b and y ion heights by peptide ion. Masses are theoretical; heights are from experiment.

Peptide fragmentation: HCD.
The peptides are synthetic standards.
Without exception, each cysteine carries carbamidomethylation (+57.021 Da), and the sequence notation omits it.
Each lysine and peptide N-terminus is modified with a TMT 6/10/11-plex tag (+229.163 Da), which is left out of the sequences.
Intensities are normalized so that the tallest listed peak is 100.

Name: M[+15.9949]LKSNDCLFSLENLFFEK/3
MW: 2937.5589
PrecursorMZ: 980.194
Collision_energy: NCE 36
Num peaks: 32
376.276 74 y1
377.206 7 b1
424.277 3 b3^2
490.290 2 b2
505.318 55 y2
524.815 2 b5^2
582.328 28 b6^2
652.387 88 y3
662.344 23 b7^2
678.374 2 y9^2
718.886 22 b8^2
751.908 2 y10^2
792.420 18 b9^2
799.455 100 y4
835.936 15 b10^2
892.478 5 b11^2
912.539 31 y5
956.999 9 b12^2
1014.021 10 b13^2
1026.582 38 y6
1070.563 3 b14^2
1155.625 31 y7
1163.649 3 b6
1217.631 2 b16^2
1225.146 1 y16^2
1268.709 11 y8
1281.688 2 y17^2
1355.741 16 y9
1436.764 1 b8
1502.809 7 y10
1615.893 1 y11
1775.924 2 y12

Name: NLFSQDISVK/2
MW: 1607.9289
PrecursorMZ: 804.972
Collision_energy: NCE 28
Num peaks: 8
376.276 100 y1
457.297 33 b2
562.376 33 y3
604.366 33 b3
675.460 67 y4
790.487 33 y5
934.483 67 b6
1005.578 33 y7

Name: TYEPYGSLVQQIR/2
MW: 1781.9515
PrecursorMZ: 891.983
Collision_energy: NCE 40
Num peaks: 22
175.119 62 y1
288.203 12 y2
331.218 93 b1
416.262 9 y3
422.256 6 y7^2
494.281 51 b2
544.320 12 y4
623.324 100 b3
643.389 10 y5
720.377 11 b4
756.473 7 y6
843.505 7 y7
883.440 14 b5
900.526 20 y8
940.461 18 b6
1027.493 37 b7
1063.589 10 y9
1140.578 16 b8
1160.642 94 y10
1239.646 6 b9
1289.685 11 y11
1452.748 14 y12

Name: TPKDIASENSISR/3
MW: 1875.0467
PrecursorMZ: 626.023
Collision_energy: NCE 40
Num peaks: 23
175.119 70 y1
262.151 9 y2
331.218 48 b1
375.235 6 y3
393.268 5 b3^2
450.781 100 b4^2
462.267 6 y4
507.323 16 b5^2
542.842 24 b6^2
576.310 26 y5
586.358 17 b7^2
650.879 31 b8^2
705.353 7 y6
707.901 27 b9^2
724.899 5 y11^2
751.417 19 b10^2
773.425 80 y12^2
792.385 21 y7
851.475 11 b12^2
863.422 28 y8
900.555 4 b4
976.506 51 y9
1091.533 18 y10

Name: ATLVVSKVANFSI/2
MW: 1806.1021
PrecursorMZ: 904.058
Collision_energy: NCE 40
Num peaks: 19
219.134 4 y2
301.207 65 b1
402.255 76 b2
515.339 92 b3
579.387 64 b7^2
614.407 100 b4
628.921 42 b8^2
664.439 33 b9^2
713.476 48 b5
721.461 57 b10^2
794.995 10 b11^2
800.508 22 b6
838.511 8 b12^2
1007.609 5 y7
1094.641 13 y8
1157.766 2 b7
1193.709 8 y9
1292.778 4 y10
1405.862 2 y11

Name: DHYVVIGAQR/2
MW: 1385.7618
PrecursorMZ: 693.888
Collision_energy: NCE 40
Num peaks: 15
175.119 97 y1
303.178 6 y2
345.197 100 b1
422.232 10 b5^2
431.236 16 y4
482.256 56 b2
544.320 9 y5
643.389 15 y6
645.319 43 b3
742.457 18 y7
744.388 39 b4
843.456 19 b5
905.520 21 y8
956.540 6 b6
1042.579 47 y9

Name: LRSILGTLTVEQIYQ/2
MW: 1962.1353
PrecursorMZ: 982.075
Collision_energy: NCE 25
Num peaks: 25
147.076 9 y1
310.140 25 y2
343.254 1 b1
423.224 3 y3
499.355 1 b2
542.358 1 b8^2
551.282 4 y4
592.882 2 b9^2
642.416 4 b10^2
680.325 3 y5
699.471 3 b4
706.937 17 b11^2
770.967 77 b12^2
812.556 5 b5
827.509 100 b13^2
869.577 2 b6
880.441 2 y7
909.040 67 b14^2
970.625 3 b7
1083.709 5 b8
1184.756 3 b9
1283.825 8 b10
1412.867 7 b11
1540.926 5 b12
1654.010 8 b13

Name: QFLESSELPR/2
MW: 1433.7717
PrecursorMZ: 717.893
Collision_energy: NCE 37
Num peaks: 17
175.119 51 y1
272.172 65 y2
358.229 100 b1
385.256 75 y3
505.297 64 b2
514.298 7 y4
601.330 10 y5
618.381 49 b3
688.362 58 y6
747.424 59 b4
817.405 29 y7
834.456 29 b5
921.488 32 b6
930.489 36 y8
1050.531 94 b7
1077.557 71 y9
1163.615 24 b8

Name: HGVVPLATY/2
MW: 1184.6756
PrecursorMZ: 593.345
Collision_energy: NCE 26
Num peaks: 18
182.081 8 y1
283.129 23 y2
311.697 9 b4^2
354.166 3 y3
360.224 19 b5^2
367.229 2 b1
416.766 26 b6^2
424.251 2 b2
452.284 26 b7^2
502.808 12 b8^2
523.319 17 b3
564.303 21 y5
622.387 100 b4
663.371 2 y6
719.440 1 b5
832.524 28 b6
903.561 38 b7
1004.609 4 b8

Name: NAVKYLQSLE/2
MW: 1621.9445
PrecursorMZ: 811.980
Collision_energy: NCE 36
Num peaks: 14
344.213 22 b1
415.250 28 b2
514.319 31 b3
517.824 51 b5^2
574.366 62 b6^2
638.395 100 b7^2
681.911 92 b8^2
738.453 23 b9^2
871.577 16 b4
1034.640 10 b5
1109.640 15 y7
1147.724 8 b6
1208.709 16 y8
1279.746 9 y9

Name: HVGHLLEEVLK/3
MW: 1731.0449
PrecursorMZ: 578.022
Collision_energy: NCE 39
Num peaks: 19
330.693 100 b4^2
367.229 12 b1
376.276 41 y1
387.235 39 b5^2
443.777 12 b6^2
466.298 14 b2
489.360 47 y2
508.298 20 b7^2
523.319 32 b3
572.819 16 b8^2
588.428 23 y3
660.378 33 b4
717.471 21 y4
773.462 6 b5
846.513 24 y5
886.546 1 b6
959.597 14 y6
1072.682 1 y7
1144.631 1 b8

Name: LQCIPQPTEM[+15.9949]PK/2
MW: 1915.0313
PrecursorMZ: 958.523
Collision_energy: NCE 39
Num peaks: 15
343.254 43 b1
376.276 15 y1
471.313 66 b2
473.328 91 y2
474.257 2 y6^2
620.364 4 y3
631.344 100 b3
744.428 49 b4
749.406 2 y4
841.480 3 b5
947.507 6 y6
969.539 13 b6
1167.639 2 b8
1172.618 4 y8
1296.682 3 b9